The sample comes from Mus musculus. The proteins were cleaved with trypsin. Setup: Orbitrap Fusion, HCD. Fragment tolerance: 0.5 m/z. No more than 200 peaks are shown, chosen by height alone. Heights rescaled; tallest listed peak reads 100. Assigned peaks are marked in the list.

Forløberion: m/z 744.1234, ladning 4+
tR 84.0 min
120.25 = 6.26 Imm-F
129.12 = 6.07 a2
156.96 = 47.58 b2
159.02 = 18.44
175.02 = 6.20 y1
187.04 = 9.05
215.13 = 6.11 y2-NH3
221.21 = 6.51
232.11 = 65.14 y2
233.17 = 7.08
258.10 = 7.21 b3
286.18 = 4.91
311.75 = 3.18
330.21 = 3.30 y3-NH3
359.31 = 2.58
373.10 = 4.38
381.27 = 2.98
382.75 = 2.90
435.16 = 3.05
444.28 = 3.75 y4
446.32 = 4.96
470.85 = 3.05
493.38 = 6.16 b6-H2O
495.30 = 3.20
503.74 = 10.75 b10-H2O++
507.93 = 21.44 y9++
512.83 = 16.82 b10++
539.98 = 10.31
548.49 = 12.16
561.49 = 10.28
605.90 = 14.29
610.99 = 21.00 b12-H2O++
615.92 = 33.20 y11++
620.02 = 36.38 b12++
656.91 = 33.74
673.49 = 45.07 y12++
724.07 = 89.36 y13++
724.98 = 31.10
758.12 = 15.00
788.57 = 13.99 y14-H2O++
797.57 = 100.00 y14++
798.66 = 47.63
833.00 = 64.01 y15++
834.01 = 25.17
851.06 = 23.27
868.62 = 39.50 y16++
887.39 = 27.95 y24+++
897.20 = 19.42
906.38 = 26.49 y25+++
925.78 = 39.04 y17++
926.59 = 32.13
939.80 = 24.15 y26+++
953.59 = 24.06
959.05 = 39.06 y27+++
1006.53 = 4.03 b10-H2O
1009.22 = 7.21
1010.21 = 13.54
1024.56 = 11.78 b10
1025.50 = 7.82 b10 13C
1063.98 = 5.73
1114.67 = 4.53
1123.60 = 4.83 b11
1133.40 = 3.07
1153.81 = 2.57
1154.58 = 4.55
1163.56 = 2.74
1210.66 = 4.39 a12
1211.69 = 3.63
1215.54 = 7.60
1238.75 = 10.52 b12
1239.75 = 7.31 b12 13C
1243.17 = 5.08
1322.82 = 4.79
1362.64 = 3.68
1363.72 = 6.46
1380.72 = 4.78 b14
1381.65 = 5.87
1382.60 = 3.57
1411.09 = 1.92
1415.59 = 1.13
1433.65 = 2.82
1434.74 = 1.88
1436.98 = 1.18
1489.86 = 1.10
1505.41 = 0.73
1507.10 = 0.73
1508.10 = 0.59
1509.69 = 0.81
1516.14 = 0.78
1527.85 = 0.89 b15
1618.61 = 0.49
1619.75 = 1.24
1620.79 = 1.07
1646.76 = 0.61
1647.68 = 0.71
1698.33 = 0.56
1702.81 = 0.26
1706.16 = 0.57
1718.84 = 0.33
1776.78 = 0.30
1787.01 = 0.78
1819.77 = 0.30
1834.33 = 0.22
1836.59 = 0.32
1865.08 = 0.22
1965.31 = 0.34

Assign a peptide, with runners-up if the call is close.
- VGTGPVRLEDVDAAFTDTDCVVRLPDGR [confident, 99%]

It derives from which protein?
Ubiquitin carboxyl-terminal hydrolase 19 (Usp19, Q3UJD6), residues 71 to 98.

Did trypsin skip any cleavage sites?
The sequence shows 2: after R7 and R23.